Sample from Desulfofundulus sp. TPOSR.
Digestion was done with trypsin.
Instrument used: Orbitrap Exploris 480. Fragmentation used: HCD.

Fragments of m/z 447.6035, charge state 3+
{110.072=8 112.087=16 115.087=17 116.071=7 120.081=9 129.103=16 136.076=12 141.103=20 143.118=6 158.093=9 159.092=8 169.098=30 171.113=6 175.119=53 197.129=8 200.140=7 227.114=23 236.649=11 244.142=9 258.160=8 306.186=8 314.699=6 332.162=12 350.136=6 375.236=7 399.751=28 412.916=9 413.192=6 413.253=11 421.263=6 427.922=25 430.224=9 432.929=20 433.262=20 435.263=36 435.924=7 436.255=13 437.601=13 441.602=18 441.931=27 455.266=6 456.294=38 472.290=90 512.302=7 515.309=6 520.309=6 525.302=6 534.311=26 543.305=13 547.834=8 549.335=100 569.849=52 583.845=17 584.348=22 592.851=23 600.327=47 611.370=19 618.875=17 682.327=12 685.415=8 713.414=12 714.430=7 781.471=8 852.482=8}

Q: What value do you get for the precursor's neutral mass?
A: Taking the proton mass 1.00728 off the m/z and then multiplying by 3 gives 1339.789 Da.

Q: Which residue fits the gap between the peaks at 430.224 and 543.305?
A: Spacing 113.081 -> leucine or isoleucine (L/I), residue mass 113.084.

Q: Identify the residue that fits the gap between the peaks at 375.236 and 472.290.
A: Difference 97.054, in line with proline (P) (residue mass 97.053).

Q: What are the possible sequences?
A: SRWLGIRPTVR, 0.99

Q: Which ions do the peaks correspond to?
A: {"R-17 immonium": 112.087, "int(LG-28)": 143.118, "y1-17": 158.093, "W immonium": 159.092, "int(LG)": 171.113, "y1": 175.119, "b2-17": 227.114, "y4(2+)": 236.649, "b2": 244.142, "y5-17(2+)": 306.186, "y5(2+)": 314.699, "y3": 375.236, "y7(2+)": 399.751, "b3-17": 413.192, "b3": 430.224, "b7(2+)": 435.263, "precursor-18(3+)": 441.602, "precursor-17(3+)": 441.931, "y4-17": 455.266, "y8(2+)": 456.294, "y4": 472.290, "a4": 515.309, "b9(2+)": 534.311, "b4": 543.305, "y9(2+)": 549.335, "b10(2+)": 583.845, "b10(2+) M+1": 584.348, "b5": 600.327, "y5-17": 611.370, "y10-17(2+)": 618.875, "a6": 685.415, "b6": 713.414, "y7-17": 781.471, "b7-17": 852.482}

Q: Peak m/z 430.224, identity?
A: The annotation at m/z 430.224 is b3, which stands for the first 3 residues (SRW), charge 1+.

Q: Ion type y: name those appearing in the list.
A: y1, y3, y4, y5, y7, y8 and y9.

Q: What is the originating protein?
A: Large ribosomal subunit protein uL2 (rplB, A0A6N7IMT9, Desulfofundulus thermobenzoicus), residues 211 to 221 (not unique: other genes encoding it, 1).